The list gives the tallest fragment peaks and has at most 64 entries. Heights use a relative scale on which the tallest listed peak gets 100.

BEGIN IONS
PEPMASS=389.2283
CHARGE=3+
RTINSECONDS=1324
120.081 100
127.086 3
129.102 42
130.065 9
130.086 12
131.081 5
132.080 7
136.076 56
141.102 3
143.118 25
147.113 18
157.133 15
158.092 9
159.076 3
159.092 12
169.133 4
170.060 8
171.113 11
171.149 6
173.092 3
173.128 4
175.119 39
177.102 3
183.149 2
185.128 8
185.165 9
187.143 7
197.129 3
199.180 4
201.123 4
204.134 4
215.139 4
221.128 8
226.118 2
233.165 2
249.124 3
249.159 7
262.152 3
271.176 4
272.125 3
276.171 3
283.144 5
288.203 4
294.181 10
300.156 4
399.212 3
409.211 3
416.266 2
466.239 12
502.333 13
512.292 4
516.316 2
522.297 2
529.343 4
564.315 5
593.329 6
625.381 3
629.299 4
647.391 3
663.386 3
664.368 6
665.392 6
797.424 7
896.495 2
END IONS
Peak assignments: 143.118 (a2); 158.092 (y1-NH3); 171.113 (b2); 175.119 (y1); 262.152 (y2); 399.212 (y3); 512.292 (y4); 625.381 (y5); 797.424 (y7); 896.495 (y8)
Likeliest peptide: VAVVGDILHSR
How sure: 0.99
Lower-ranked matches: none
Chemical formula: C51H88N16O15 | Calculated monoisotopic mass: 1164.6615 Da | Precursor error: +1.3 ppm | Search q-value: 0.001 | Residues the ladder does not order: V1-A2, G5-D6

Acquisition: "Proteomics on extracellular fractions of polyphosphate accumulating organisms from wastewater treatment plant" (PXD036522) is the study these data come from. Digest: trypsin. Note that the data were acquired on Q Exactive with HCD fragmentation.